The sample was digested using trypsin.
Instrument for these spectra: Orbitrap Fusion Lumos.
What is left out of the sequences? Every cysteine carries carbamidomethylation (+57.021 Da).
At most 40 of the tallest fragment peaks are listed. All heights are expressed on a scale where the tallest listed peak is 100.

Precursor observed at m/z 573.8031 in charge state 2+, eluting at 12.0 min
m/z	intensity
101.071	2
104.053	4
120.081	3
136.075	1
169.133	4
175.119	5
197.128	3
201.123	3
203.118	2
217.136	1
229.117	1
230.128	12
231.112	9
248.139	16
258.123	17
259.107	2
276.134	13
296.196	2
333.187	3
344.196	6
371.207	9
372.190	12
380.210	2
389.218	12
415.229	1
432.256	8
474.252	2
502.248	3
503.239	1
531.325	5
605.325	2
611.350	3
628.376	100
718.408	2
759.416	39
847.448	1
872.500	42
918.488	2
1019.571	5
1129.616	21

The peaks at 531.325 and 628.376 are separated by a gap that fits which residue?
The difference is 97.051, which corresponds to proline (P), residue mass 97.053.

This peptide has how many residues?
10 residues.

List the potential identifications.
(-17.03)-QFIM(+15.99)PVVSAR
Probability correct: 99%
Also possible: n/a

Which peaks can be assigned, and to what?
- 628.38: y6
- 372.19: b3
- 231.11: a2
- 432.26: y4
- 344.20: a3
- 175.12: y1
- 531.33: y5
- 169.13: int PV-CO
- 104.05: M immonium
- 611.35: y6-NH3
- 333.19: y3
- 197.13: int PV
- 120.08: F immonium
- 296.20: int PVV
- 259.11: b2
- 101.07: Q immonium
- 415.23: y4-NH3

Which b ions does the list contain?
b2 and b3.

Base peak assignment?
Ion y6 is the peak at m/z 628.376: the last 6 residues (PVVSAR), charge 1+.

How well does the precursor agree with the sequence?
Compared with the calculated m/z (573.8024), the error amounts to +1.2 ppm.

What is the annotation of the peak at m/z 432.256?
The peak at m/z 432.256 comes from y4, that is, the last 4 residues (VSAR), charge 1+.